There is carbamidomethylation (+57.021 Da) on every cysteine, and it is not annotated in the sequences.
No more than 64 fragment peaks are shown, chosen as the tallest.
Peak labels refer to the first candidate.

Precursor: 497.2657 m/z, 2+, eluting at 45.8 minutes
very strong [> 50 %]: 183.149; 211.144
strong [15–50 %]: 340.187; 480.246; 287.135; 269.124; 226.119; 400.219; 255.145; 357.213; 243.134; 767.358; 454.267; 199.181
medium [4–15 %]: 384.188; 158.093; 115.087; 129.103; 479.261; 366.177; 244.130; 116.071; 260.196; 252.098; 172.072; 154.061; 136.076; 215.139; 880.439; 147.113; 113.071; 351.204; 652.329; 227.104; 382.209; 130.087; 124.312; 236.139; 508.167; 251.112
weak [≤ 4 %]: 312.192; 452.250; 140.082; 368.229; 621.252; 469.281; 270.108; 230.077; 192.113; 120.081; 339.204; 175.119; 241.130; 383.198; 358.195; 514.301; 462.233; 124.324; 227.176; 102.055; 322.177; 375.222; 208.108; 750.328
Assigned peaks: 129.103 (y1-H2O+), 130.087 (y1-NH3+), 136.076 (Imm-Y), 147.113 (y1+), 199.181 (a2+), 227.176 (b2+), 260.196 (y2+), 357.213 (y3-H2O+), 358.195 (y3-NH3+), 375.222 (y3+), 652.329 (y5+), 750.328 (y6-NH3+), 767.358 (y6+), 880.439 (y7+)
Call: ILDNYDLK 90%
PTMs: none; Molecular formula: C45H72N10O15; Monoisotopic mass: 992.5179 Da; Precursor error: -1.0 ppm; Taxon: Clostridioides difficile; Residues the ladder does not order: N4-Y5

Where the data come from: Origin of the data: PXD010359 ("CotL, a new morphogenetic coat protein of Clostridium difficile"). The sample was sourced from Clostridioides difficile 630. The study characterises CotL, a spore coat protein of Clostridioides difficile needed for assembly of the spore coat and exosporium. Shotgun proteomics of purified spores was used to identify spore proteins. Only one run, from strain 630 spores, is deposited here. Conditions of this sample: strain: 630; material: spores; extract: total spore proteins, urea 8 M. Enzyme used for proteolysis: trypsin. Tandem mass spectra were obtained on Q Exactive HF by means of HCD fragmentation.